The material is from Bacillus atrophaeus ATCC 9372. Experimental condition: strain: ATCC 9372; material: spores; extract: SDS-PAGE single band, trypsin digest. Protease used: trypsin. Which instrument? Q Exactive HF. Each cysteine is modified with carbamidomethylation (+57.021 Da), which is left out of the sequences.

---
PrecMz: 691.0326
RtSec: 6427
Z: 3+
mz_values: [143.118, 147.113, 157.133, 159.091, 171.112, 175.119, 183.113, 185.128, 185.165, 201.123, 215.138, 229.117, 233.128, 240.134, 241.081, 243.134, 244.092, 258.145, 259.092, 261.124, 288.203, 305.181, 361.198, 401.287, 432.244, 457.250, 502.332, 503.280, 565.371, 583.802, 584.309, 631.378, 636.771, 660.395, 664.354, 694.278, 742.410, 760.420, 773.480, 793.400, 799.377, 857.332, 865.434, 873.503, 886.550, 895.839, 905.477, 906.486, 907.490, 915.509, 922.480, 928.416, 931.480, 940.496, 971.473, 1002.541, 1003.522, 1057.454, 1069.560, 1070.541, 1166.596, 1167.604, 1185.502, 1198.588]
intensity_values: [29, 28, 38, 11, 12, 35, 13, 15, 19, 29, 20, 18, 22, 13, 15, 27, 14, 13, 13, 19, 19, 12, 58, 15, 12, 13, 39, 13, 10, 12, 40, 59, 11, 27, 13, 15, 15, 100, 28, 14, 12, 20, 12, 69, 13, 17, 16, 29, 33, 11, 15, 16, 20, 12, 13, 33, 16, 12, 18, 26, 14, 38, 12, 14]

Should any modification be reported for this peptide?
No, there is none to report.

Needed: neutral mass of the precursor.
Evaluating 3 × (m/z − 1.00728) gives 2070.076 Da.

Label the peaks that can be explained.
- 175.119: y1
- 201.123: a2
- 229.117: b2
- 244.092: DGA internal
- 288.203: y2
- 401.287: y3
- 502.332: y4
- 565.371: b5-H2O
- 631.378: y5
- 742.410: y6-H2O
- 760.420: y6
- 873.503: y7
- 940.496: b9
- 1002.541: y8
- 1069.560: b10
- 1198.588: b11

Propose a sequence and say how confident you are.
{"EVLKLDGANEELEETILR": 0.99}